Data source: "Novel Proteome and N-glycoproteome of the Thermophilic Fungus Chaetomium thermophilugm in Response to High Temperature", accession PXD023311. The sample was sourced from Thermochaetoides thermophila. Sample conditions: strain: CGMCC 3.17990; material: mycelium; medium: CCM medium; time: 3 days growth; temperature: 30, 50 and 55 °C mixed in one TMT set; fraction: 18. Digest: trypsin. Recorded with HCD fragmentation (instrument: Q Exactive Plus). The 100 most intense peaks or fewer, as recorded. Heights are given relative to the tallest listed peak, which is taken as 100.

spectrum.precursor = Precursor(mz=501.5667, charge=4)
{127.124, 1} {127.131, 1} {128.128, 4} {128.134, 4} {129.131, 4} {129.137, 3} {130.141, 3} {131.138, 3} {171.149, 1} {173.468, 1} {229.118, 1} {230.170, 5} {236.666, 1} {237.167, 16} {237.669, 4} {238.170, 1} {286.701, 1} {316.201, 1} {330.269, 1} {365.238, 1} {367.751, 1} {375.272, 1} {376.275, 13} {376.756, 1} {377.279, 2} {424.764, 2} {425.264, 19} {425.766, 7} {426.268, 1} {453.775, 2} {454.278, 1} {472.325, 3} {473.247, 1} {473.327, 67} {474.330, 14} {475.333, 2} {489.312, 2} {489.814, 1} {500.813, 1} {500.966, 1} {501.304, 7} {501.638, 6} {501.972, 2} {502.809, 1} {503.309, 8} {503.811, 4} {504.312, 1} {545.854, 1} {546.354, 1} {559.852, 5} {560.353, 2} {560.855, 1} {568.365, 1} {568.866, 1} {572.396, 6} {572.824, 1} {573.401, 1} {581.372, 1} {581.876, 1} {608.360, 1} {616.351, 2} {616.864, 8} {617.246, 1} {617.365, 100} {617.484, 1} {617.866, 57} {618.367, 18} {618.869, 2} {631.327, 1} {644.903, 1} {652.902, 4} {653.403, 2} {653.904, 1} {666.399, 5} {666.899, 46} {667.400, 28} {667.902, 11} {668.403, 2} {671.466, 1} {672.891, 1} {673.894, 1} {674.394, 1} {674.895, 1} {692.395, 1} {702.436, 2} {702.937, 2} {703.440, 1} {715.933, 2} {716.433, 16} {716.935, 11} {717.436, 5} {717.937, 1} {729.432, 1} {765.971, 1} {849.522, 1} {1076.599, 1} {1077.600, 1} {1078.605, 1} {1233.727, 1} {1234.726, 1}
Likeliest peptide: [TMT6plex]-FK[TMT6plex]N[Deamidated]GVLDVVVPK[TMT6plex] (firm)
PTMs: a TMT 6/10/11-plex tag on the N-terminus, a TMT 6/10/11-plex tag on K2, deamidation on N3 and a TMT 6/10/11-plex tag on K12
Formula: C86[13C]12H162N17[15N]3O23
Theoretical neutral mass: 2002.2435 Da
Error: -2.9 ppm
Bonds covered: 10 of 11
Protein: Putative heat shock protein (CTHT_0042100, G0SAF6)
Taxon: Chaetomium thermophilum
Residues the ladder does not order: F1-K2
What each peak is:
* 376.28 = y1
* 473.33 = y2
* 237.17 = y2²⁺
* 572.40 = y3
* 286.70 = y3²⁺
* 671.47 = y4
* 367.75 = b2²⁺
* 849.52 = b3
* 425.26 = b3²⁺
* 453.78 = b4²⁺
* 503.31 = b5²⁺
* 559.85 = b6²⁺
* 1233.73 = b7
* 617.37 = b7²⁺
* 666.90 = b8²⁺
* 716.43 = b9²⁺
* 765.97 = b10²⁺
* 608.36 = b7-H2O²⁺
* 229.12 = int. LD
* 230.17 = intact tag
* 127.12 = reporter
* 127.13 = reporter
* 128.13 = reporter
* 128.13 = reporter
* 129.13 = reporter
* 129.14 = reporter
* 130.14 = reporter
* 131.14 = reporter
* 237.67 = y2²⁺+i
* 238.17 = y2²⁺+2i
* 377.28 = y1+i
* 425.77 = b3²⁺+i
* 426.27 = b3²⁺+2i
* 454.28 = b4²⁺+i
* 474.33 = y2+i
* 475.33 = y2+2i
* 503.81 = b5²⁺+i
* 504.31 = b5²⁺+2i
* 560.35 = b6²⁺+i
* 560.86 = b6²⁺+2i
* 573.40 = y3+i
* 617.87 = b7²⁺+i
* 618.37 = b7²⁺+2i
* 618.87 = b7²⁺+3i
* 667.40 = b8²⁺+i
* 667.90 = b8²⁺+2i
* 668.40 = b8²⁺+3i
* 716.94 = b9²⁺+i
* 717.44 = b9²⁺+2i
* 717.94 = b9²⁺+3i
* 1234.73 = b7+i